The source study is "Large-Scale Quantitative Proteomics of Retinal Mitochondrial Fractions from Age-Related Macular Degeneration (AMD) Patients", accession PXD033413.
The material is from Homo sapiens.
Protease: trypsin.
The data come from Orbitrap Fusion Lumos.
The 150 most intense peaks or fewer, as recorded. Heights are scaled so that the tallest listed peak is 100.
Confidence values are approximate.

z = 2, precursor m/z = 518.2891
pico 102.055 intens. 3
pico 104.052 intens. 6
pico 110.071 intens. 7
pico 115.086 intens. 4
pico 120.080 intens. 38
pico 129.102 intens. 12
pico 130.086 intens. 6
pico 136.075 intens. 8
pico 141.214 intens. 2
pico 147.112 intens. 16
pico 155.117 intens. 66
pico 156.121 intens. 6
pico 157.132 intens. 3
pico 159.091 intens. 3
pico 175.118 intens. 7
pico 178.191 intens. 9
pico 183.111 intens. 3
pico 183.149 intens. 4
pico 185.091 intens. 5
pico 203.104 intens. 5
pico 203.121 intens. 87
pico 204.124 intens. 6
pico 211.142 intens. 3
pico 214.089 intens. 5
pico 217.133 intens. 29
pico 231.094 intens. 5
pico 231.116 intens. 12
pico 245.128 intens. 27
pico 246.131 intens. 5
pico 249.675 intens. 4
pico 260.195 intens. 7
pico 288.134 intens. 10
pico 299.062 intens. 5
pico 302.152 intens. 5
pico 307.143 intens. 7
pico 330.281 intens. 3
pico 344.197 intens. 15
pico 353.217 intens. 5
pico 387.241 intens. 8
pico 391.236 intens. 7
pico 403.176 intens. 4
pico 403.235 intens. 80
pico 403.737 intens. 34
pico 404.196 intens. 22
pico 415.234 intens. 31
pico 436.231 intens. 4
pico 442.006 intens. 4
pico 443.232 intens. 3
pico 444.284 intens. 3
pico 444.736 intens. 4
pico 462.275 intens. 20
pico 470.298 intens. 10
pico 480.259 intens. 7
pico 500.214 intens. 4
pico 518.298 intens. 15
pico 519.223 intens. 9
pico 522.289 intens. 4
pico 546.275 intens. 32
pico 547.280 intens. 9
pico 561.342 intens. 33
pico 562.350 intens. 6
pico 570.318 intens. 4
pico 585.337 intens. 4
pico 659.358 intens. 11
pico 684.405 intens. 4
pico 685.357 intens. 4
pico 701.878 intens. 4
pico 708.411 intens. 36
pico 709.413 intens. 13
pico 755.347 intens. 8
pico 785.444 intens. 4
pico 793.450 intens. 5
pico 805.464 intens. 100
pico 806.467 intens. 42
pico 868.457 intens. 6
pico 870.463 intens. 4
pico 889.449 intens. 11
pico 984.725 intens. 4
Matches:
* VMPFVAMIK, probability 99%
Mods: none
Formula: C49H82N10O10S2
Intensity explained: 68%
Bond coverage: 7 of 8
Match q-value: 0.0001
Protein's organism: Homo sapiens
Measured neutral mass: 1034.564 Da
Residues whose order the peaks leave open: V1-M2
Labelled peaks: Imm-M at 104.05, Imm-F at 120.08, y1-H2O at 129.10, y1-NH3 at 130.09, y1 at 147.11, a2 at 203.12, a2 isotope at 204.12, int. PF-CO at 217.13, b2 at 231.12, int. PF at 245.13, int. PF isotope at 246.13, y2 at 260.20, int. VAM at 302.15, int. PFV at 344.20, y3 at 391.24, y7²⁺ at 403.24, y7²⁺ isotope at 403.74, int. PFVA at 415.23, y4 at 462.28, int. PFVAM at 546.28, int. PFVAM isotope at 547.28, y5 at 561.34, y5 isotope at 562.35, int. PFVAMI at 659.36, y6 at 708.41, y6 isotope at 709.41, y7 at 805.46, y7 isotope at 806.47